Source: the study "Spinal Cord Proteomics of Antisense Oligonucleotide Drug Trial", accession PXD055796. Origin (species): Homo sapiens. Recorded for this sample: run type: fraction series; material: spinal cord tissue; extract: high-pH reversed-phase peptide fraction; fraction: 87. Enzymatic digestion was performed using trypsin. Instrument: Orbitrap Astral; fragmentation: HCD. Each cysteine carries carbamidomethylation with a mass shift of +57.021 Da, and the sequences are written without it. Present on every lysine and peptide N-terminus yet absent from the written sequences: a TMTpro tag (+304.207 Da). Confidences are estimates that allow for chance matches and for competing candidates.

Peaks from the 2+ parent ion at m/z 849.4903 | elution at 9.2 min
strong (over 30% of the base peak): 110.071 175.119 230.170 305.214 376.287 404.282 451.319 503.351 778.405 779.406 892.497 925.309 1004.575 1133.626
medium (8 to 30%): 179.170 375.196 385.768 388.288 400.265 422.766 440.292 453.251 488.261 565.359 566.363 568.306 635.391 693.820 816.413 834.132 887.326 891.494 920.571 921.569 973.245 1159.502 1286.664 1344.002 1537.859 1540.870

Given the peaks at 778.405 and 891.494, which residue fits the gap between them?
Subtraction gives 113.089, which matches the residue mass of leucine or isoleucine (L/I) (113.084).

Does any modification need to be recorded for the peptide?
No.

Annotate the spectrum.
305.21 intact tag, 376.29 a1, 404.28 b1, 451.32 y1, 503.35 b2, 565.36 y2, 635.39 a3, 778.41 b4, 891.49 b5, 920.57 y5, 921.57 y5 M+1, 1004.58 b6, 1133.63 b7

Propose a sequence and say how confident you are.
VVCDLIENK
Est. probability: 0.99

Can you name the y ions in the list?
y1, y2 and y5.